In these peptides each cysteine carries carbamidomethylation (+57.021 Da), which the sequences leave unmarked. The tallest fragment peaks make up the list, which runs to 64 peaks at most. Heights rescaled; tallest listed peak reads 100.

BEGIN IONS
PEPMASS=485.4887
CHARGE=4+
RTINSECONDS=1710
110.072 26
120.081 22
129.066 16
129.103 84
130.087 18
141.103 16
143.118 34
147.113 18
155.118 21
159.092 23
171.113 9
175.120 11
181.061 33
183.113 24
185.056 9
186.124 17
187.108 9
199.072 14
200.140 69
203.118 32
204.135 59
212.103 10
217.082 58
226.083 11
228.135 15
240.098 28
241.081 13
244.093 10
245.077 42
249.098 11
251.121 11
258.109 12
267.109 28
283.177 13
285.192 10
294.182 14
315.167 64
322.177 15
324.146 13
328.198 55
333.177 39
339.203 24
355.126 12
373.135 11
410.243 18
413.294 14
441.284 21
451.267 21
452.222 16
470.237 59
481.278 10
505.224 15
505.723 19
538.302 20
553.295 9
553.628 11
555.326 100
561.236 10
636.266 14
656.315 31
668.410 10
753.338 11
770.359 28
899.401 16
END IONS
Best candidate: (+42.01)-GKKAAGIDEQENWHEGK
Chance of being right: 99%
Theoretical neutral mass: 1937.9232 Da | Explained intensity: 77% | From protein: Cytosol aminopeptidase (LAP3, P28838) | Protein positions: 102-118 | Organism: Homo sapiens | Order not shown by the fragments: G1-K2, K3-G6, D8-Q10
Explained peaks: 147.113 y1 | 204.135 y2 | 333.177 y3 | 470.237 y4 | 656.315 y5 | 770.359 y6 | 899.401 y7 | 636.266 y10^2 | 228.135 b2 | 555.326 b6 | 668.410 b7 | 129.103 y1-H2O | 130.087 y1-NH3 | 186.124 y2-H2O | 187.108 y2-NH3 | 315.167 y3-H2O | 452.222 y4-H2O | 753.338 y6-NH3 | 505.224 y8-H2O^2 | 505.723 y8-NH3^2 | 339.203 b3-NH3 | 410.243 b4-NH3 | 481.278 b5-NH3 | 538.302 b6-NH3 | 200.140 a2 | 129.066 internal AG | 143.118 internal GI-CO | 171.113 internal GI | 217.082 internal DE-CO | 226.083 internal EN-H2O | 240.098 internal EQ-H2O | 244.093 internal EN | 245.077 internal DE | 249.098 internal HE-H2O | 258.109 internal EQ | 267.109 internal HE | 324.146 internal WH | 328.198 internal KAAG | 355.126 internal DEQ-H2O | 373.135 internal DEQ | 110.072 imm H | 159.092 imm W

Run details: The sample material stems from Homo sapiens. Fragmentation method: HCD.